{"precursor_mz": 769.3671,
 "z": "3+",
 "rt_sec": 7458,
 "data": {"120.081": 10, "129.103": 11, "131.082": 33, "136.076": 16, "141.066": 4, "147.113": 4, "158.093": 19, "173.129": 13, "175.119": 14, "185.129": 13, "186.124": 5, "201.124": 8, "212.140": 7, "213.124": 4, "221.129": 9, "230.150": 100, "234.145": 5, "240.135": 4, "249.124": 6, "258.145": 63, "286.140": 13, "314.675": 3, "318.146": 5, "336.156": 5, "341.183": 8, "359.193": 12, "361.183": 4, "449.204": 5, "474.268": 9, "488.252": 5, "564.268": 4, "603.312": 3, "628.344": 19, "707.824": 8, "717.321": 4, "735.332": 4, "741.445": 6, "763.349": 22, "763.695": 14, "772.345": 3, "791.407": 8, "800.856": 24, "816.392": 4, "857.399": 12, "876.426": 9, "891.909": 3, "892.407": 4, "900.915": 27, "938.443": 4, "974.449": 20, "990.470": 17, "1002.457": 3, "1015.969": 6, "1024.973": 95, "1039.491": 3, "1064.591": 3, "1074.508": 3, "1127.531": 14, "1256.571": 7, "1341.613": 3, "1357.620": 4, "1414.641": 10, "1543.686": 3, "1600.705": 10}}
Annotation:
175.119,y1 +R
474.268,y4 +GIE
603.312,y5 +E
763.349,y6 +C(+57.02)
876.426,y7 +I
990.470,y8 +N
1127.531,y9 +H
564.268,y9^2
1256.571,y10 +E
1357.620,y11 +T
1414.641,y12 +G
707.824,y12^2
1543.686,y13 +E
772.345,y13^2
1600.705,y14 +G
800.856,y14^2
857.399,y15^2 +L
900.915,y16^2 +S
974.449,y17^2 +F
1024.973,y18^2 +T
1074.508,y19^2 +V
258.145,b2 +(+57.02)-TV
359.193,b3 +T
158.093,y1-17
891.909,y16-18^2
892.407,y16-17^2
1015.969,y18-18^2
240.135,b2-18
341.183,b3-18
488.252,b4-18
131.082,a1
230.150,a2
763.695,prec-17^3
173.129,int. VT-28
201.124,int. VT
221.129,int. TF-28
249.124,int. TF
318.146,int. TFS-18
336.156,int. TFS
120.081,imm. F
Putative peptide: (+57.02)-TVTFSLGEGTEHNIC(+57.02)EGIER, fair
Measured neutral mass: 2305.079 Da

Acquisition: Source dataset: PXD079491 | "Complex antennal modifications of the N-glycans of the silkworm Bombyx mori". The material is from Bombyx mori. The sample: extract: HILIC glycopeptide enrichment, trypsin in-solution digest. Digestion was done with trypsin. MS2 spectra: HCD, acquired on Q Exactive HF.